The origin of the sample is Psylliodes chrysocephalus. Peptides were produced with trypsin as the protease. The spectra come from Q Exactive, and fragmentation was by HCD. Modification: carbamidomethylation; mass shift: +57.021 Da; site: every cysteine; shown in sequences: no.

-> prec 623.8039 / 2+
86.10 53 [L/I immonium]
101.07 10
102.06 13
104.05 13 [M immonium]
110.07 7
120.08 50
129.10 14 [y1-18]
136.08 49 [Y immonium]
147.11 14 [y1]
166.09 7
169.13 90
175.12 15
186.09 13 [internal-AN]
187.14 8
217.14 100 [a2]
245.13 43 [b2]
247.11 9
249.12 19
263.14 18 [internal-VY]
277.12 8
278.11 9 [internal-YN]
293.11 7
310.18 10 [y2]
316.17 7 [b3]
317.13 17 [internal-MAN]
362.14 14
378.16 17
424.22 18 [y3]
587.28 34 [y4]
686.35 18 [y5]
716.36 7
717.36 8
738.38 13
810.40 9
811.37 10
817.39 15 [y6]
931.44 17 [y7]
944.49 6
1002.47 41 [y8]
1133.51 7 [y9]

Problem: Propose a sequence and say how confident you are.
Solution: LMANMVYNYK (99%)

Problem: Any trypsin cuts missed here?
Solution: There are none.

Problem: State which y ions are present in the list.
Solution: y1, y2, y3, y4, y5, y6, y7, y8 and y9.